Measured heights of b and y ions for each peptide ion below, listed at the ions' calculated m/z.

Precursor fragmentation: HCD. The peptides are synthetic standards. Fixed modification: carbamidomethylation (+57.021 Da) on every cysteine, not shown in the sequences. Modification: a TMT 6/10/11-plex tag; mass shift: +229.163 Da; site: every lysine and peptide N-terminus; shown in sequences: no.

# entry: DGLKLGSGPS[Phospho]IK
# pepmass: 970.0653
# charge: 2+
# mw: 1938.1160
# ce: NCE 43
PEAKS
345.197[460] b1 | 376.276[999] y1 | 402.219[220] b2 | 489.360[220] y2 | 515.303[180] b3 | 593.863[110] b8^2 | 872.561[390] b4 | 985.645[140] b5 | 1042.666[80] b6 | 1129.698[70] b7 |
1186.720[110] b8

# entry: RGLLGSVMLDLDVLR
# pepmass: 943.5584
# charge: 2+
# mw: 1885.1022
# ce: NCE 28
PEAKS
175.119[440] y1 | 288.203[60] y2 | 386.271[200] b1 | 387.271[879] y3 | 443.293[20] b2 | 502.298[40] y4 | 522.315[20] b8^2 | 556.377[30] b3 | 578.857[10] b9^2 | 615.382[999] y5 |
636.371[170] b10^2 | 669.461[30] b4 | 692.913[30] b11^2 | 726.482[20] b5 | 730.409[50] y6 | 750.426[420] b12^2 | 750.926[190] y14^2 | 799.961[180] b13^2 | 813.514[30] b6 | 843.493[40] y7 |
856.503[150] b14^2 | 974.534[30] y8 | 1043.623[30] b8 | 1073.602[40] y9 | 1156.707[40] b9 | 1160.634[30] y10 | 1217.656[80] y11 | 1271.734[829] b10 | 1330.740[40] y12 | 1384.818[40] b11 |
1443.824[20] y13 | 1499.845[519] b12 | 1500.845[470] y14 | 1598.914[60] b13 | 1711.998[130] b14

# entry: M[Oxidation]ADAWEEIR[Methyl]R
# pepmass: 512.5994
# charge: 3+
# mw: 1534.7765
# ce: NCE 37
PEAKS
175.119[589] y1 | 229.664[340] y3^2 | 294.185[250] y4^2 | 345.236[30] y2 | 358.706[40] y5^2 | 377.206[20] b1 | 451.746[70] y6^2 | 458.320[50] y3 | 487.264[999] y7^2 | 544.778[70] y8^2 |
563.270[110] b3 | 580.296[390] y9^2 | 587.362[50] y4 | 634.307[130] b4 | 716.405[50] y5 | 820.386[20] b5 | 949.429[10] b6

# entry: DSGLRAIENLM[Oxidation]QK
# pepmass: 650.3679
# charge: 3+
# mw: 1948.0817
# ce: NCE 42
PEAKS
345.197[609] b1 | 376.276[999] y1 | 379.722[536] b5^2 | 415.240[171] b6^2 | 432.229[146] b2 | 471.782[122] b7^2 | 489.251[560] b3 | 504.334[707] y2 | 536.303[634] b8^2 | 593.325[828] b9^2 |
602.335[439] b4 | 649.867[292] b10^2 | 651.370[73] y3 | 723.385[49] b11^2 | 758.436[97] b5 | 759.437[73] y11^2 | 942.557[49] b7 | 1071.600[146] b8 | 1185.642[244] b9 | 1298.727[122] b10 |
1573.821[195] b12

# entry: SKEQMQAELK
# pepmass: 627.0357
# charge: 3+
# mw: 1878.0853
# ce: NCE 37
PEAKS
317.202[78] b1 | 337.734[78] b2^2 | 376.276[627] y1 | 402.255[509] b3^2 | 466.284[920] b4^2 | 489.360[627] y2 | 531.805[607] b5^2 | 595.834[999] b6^2 | 618.402[450] y3 | 631.352[490] b7^2 |
674.460[39] b2 | 689.440[725] y4 | 695.874[823] b8^2 | 752.416[215] b9^2 | 781.952[78] y9^2 | 803.503[98] b3 | 817.498[333] y5 | 931.561[137] b4 | 948.539[215] y6 | 1062.602[98] b5 |
1076.597[118] y7 | 1190.660[78] b6 | 1205.640[59] y8 | 1261.698[59] b7 | 1390.740[98] b8 | 1503.824[39] b9

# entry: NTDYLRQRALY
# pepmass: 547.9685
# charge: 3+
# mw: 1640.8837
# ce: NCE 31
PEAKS
182.081[105] y1 | 460.277[105] y7^2 | 541.809[999] y8^2 | 560.288[631] b3 | 650.362[53] y5 | 723.351[158] b4

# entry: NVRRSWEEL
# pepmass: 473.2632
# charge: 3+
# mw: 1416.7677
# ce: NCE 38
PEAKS
132.102[999] y1 | 300.195[228] b3^2 | 344.213[257] b1 | 378.246[200] b4^2 | 421.762[285] b5^2 | 443.282[143] b2 | 488.254[57] y7^2 | 514.801[114] b6^2 | 537.788[57] y8^2 | 579.323[314] b7^2 |
599.383[57] b3 | 643.844[171] b8^2 | 819.400[57] y6

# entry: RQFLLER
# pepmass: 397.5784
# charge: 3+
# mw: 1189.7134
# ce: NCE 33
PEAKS
175.119[809] y1 | 193.639[270] b1^2 | 209.126[30] y3^2 | 257.669[160] b2^2 | 265.668[20] y4^2 | 304.162[300] y2 | 331.203[180] b3^2 | 386.271[160] b1 | 387.745[420] b4^2 | 417.246[999] y3 |
444.287[440] b5^2 | 508.808[500] b6^2 | 530.330[430] y4 | 661.398[30] b3 | 677.398[200] y5 | 774.482[50] b4 | 805.457[80] y6 | 887.566[20] b5

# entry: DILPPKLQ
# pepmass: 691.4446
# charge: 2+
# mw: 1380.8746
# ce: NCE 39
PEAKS
147.076[30] y1 | 260.160[10] y2 | 345.197[999] b1 | 357.739[10] y4^2 | 406.266[80] y5^2 | 458.281[639] b2 | 561.868[140] b6^2 | 571.365[480] b3 | 617.418[70] y3 | 618.410[70] b7^2 |
668.418[40] b4 | 714.471[190] y4 | 811.524[500] y5 | 924.608[40] y6 | 1037.692[10] y7